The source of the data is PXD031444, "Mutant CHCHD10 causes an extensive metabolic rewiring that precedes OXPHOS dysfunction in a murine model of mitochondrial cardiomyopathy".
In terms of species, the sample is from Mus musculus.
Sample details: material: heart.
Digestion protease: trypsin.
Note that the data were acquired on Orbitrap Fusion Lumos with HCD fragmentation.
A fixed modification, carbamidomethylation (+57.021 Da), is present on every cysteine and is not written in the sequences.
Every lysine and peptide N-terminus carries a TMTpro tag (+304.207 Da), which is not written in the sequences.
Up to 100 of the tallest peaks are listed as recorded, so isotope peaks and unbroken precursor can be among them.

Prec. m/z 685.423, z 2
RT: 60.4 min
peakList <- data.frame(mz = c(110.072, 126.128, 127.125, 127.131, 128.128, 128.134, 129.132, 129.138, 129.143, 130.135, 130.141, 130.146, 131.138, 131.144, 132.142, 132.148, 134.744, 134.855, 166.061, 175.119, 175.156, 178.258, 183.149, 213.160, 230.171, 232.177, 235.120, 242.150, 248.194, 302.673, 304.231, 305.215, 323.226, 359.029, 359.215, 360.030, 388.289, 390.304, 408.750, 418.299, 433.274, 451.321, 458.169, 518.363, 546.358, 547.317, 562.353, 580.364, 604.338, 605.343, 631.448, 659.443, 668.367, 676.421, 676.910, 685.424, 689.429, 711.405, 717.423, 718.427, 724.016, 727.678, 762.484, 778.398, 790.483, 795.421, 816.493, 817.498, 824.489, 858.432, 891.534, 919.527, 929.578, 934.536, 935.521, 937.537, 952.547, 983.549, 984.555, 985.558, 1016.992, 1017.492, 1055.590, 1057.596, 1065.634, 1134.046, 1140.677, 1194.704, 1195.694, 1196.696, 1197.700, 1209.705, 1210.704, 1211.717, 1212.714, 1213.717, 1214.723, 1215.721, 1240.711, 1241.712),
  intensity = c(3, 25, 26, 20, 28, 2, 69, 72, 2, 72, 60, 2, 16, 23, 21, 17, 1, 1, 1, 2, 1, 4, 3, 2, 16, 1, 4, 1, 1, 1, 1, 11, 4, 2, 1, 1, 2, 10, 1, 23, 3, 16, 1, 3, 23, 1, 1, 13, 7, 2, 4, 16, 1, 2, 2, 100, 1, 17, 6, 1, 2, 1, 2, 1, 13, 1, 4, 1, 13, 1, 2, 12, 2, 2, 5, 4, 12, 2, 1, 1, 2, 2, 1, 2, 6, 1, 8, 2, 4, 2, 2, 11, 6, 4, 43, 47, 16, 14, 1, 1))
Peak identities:
451.321 → y1 +K
580.364 → y2 +E
711.405 → y3 +M
824.489 → y4 +L
433.274 → b2 +AG
546.358 → b3 +L
659.443 → b4 +L
790.483 → b5 +M
919.527 → b6 +E
562.353 → y2-H2O
518.363 → a3
631.448 → a4
762.484 → a5
891.534 → a6
676.421 → precursor-H2O^2
676.910 → precursor-NH3^2
685.424 → precursor^2
305.215 → whole tag
126.128 → reporter
127.125 → reporter
127.131 → reporter
128.128 → reporter
128.134 → reporter
129.132 → reporter
129.138 → reporter
129.143 → reporter
130.135 → reporter
130.141 → reporter
130.146 → reporter
131.138 → reporter
131.144 → reporter
132.142 → reporter
132.148 → reporter
Sequence: AGLLMEK [95%]
PTMs: only the fixed ones | Calculated monoisotopic mass: 1368.8296 Da | Bond coverage: 5 of 6 | Order not fixed by the main ion series: A1-G2